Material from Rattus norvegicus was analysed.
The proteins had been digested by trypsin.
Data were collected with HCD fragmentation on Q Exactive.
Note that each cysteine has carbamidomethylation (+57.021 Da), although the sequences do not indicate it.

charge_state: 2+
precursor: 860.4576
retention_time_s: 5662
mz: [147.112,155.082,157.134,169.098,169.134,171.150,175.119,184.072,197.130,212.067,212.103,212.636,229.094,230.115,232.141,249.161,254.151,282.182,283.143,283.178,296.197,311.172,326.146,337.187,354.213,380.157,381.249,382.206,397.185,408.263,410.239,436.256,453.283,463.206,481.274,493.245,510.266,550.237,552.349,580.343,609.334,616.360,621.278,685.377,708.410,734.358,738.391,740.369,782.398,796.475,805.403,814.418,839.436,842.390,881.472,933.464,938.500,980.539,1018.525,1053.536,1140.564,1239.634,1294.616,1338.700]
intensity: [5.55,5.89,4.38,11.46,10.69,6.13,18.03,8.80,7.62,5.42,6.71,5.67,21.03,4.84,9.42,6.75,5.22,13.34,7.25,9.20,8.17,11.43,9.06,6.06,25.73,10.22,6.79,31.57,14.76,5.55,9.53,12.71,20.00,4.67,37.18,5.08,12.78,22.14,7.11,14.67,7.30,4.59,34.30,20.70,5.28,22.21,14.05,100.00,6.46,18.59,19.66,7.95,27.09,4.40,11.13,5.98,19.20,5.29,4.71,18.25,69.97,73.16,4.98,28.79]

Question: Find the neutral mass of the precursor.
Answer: The expression (m/z − 1.00728) × 2 evaluates to 1718.901 Da.

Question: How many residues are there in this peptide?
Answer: Residues: 19.

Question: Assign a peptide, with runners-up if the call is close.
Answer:
1. AGGPVVVSDVVPGGPAEGR (0.99)

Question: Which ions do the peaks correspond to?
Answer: 175.119 = y1, 232.141 = y2, 740.369 = y8, 839.436 = y9, 938.500 = y10, 1053.536 = y11, 1140.564 = y12, 1239.634 = y13, 1338.700 = y14, 283.143 = b4, 382.206 = b5, 481.274 = b6, 580.343 = b7, 782.398 = b9, 881.472 = b10, 980.539 = b11, 354.213 = a5, 453.283 = a6, 552.349 = a7, 155.082 = int. GP, 169.098 = int. PA, 169.134 = int. PV-CO, 197.130 = int. PV, 212.103 = int. GGP, 254.151 = int. GPV, 296.197 = int. PVV, 311.172 = int. GGPV
Further peaks fit a co-eluting peptide: NNPAIVVVGNNGQINYDHQNDGATQALASCQR/4 at m/z 860.41, with 229.094 = b2, 326.146 = b3, 397.185 = b4, 463.206 = y3, 510.266 = b5, 550.237 = y4, 609.334 = b6, 621.278 = y5, 734.358 = y6, 805.403 = y7